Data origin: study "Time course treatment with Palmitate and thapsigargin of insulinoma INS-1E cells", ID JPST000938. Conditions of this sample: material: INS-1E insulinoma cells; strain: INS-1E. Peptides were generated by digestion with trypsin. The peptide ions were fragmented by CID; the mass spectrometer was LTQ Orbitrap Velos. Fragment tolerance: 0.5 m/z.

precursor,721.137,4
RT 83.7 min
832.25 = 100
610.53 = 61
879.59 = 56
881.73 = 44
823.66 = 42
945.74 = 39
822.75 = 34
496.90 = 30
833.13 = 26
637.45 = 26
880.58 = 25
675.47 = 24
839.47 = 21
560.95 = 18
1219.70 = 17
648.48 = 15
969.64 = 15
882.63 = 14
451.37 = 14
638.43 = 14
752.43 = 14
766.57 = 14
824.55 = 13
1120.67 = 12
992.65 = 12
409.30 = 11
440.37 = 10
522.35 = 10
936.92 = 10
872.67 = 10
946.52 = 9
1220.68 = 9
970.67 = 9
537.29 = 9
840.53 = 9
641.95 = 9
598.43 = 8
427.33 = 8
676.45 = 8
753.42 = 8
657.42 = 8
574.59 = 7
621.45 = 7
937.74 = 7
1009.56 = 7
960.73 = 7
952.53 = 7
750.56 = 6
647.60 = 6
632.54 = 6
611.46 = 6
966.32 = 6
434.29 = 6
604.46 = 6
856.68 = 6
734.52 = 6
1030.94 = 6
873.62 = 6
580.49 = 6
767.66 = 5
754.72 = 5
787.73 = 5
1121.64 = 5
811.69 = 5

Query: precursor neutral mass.
Taking the proton mass 1.00728 off the m/z and then multiplying by 4 gives 2880.519 Da.

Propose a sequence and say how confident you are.
- [iTRAQ8plex]-ELGAFGLQVPSELGGLGLSNTQYAR, probability 99%

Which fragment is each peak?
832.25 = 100 y16^2
610.53 = 61 b9^2 or y12-17^2
879.59 = 56 b6
881.73 = 44 y17^2
823.66 = 42 b13^2
945.74 = 39 y18^2
822.75 = 34 unassigned
496.90 = 30 b7^2
833.13 = 26 unassigned
637.45 = 26 unassigned
880.58 = 25 unassigned
675.47 = 24 b4 or y13^2
839.47 = 21 y7
560.95 = 18 unassigned
1219.70 = 17 b9 or y12-17
648.48 = 15 unassigned
969.64 = 15 unassigned
882.63 = 14 unassigned
451.37 = 14 unassigned
638.43 = 14 y5
752.43 = 14 y6
766.57 = 14 unassigned
824.55 = 13 unassigned
1120.67 = 12 b8
992.65 = 12 b7
409.30 = 11 y3
440.37 = 10 unassigned
522.35 = 10 unassigned
936.92 = 10 unassigned
872.67 = 10 y17-18^2
946.52 = 9 unassigned
1220.68 = 9 unassigned
970.67 = 9 unassigned
537.29 = 9 y4
840.53 = 9 y7 isotope
641.95 = 9 unassigned
598.43 = 8 unassigned
427.33 = 8 unassigned
676.45 = 8 unassigned
753.42 = 8 y6 isotope
657.42 = 8 b4-18
574.59 = 7 unassigned
621.45 = 7 y5-17
937.74 = 7 unassigned
1009.56 = 7 y9
960.73 = 7 unassigned
952.53 = 7 y8
750.56 = 6 unassigned
647.60 = 6 unassigned
632.54 = 6 unassigned
611.46 = 6 unassigned
966.32 = 6 unassigned
434.29 = 6 b1
604.46 = 6 b3
856.68 = 6 unassigned
734.52 = 6 y6-18
1030.94 = 6 unassigned
873.62 = 6 unassigned
580.49 = 6 unassigned
767.66 = 5 unassigned
754.72 = 5 unassigned
787.73 = 5 unassigned
1121.64 = 5 b8 isotope
811.69 = 5 unassigned

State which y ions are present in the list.
y3, y4, y5, y6, y7, y8, y9, y16, y17 and y18.